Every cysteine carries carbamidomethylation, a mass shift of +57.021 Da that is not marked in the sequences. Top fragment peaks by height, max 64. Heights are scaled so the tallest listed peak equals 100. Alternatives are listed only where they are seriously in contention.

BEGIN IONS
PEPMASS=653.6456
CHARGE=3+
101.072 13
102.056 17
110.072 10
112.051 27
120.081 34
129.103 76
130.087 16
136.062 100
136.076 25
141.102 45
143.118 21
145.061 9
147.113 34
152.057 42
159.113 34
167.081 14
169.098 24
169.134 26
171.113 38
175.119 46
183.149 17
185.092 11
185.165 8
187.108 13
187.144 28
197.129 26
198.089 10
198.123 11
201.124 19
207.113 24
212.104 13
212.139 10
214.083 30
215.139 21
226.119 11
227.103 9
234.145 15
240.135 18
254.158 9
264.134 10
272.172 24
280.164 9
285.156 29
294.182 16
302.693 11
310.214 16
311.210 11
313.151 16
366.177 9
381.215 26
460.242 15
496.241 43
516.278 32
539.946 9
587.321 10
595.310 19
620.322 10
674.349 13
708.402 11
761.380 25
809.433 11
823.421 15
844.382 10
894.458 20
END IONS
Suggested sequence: LTLVVT[+79.9663]NS[+79.9663]PLSSAPNSAK - 0.80; alternatively LT[+79.9663]LVVTNS[+79.9663]PLSSAPNSAK - 0.05; alternatively anything else - 0.15
From protein: Uncharacterized protein (NCU07192, Q1K5V2)
Position in protein: 47-64
Organism: Neurospora crassa
Measured neutral mass: 1957.915 Da
Fragment annotation for the leading candidate: 129.103: y1-H2O; 147.113: y1; 516.278: y5; 285.156: y6-H2O^2+; 187.144: a2; 197.129: b2-H2O; 761.380: y8; 215.139: b2; 201.124: y2-NH3; 310.214: b3-H2O; 130.087: y1-NH3; 674.349: y7; 587.321: y6

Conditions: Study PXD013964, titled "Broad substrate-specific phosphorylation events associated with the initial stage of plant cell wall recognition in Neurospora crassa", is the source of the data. Sample origin: Neurospora crassa. Conditions of this sample: strain: FGSC 2489; genotype: wild type; medium: Vogel's salts, pre-grown on 2% sucrose; treatment: D-galacturonic acid + L-rhamnose; dose: 1 mM each; time: 2 minute; extract: IMAC phosphopeptide enrichment. Proteins were subjected to digestion with trypsin. The measurements were made on Q Exactive.